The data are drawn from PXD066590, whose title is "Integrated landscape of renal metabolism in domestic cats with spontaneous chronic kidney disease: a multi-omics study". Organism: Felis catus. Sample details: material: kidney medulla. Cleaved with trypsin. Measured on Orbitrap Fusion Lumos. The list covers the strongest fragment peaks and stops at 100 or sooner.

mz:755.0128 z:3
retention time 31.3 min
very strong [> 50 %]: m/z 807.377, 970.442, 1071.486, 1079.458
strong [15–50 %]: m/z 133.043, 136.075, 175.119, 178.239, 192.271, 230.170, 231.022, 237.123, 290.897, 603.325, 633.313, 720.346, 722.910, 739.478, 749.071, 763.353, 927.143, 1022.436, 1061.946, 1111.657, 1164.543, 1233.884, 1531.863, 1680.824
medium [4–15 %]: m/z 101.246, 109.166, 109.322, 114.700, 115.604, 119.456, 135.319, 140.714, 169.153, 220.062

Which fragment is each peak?
133.043 -> imm C(cam), 136.075 -> imm Y, 175.119 -> y1, 603.325 -> b5, 633.313 -> y5, 720.346 -> y6, 763.353 -> b6, 807.377 -> y7, 970.442 -> y8, 1022.436 -> b9, 1071.486 -> y9, 1079.458 -> b10

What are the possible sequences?
1. SRYPVC[Carbamidomethyl]GSDGITYSSGC[Carbamidomethyl]QLR, probability 0.99

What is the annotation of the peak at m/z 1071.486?
m/z 1071.486 is y9: the last 9 residues (TYSSGCQLR), charge 1+.

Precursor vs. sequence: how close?
Compared with the calculated m/z (755.0125), the error amounts to +0.4 ppm.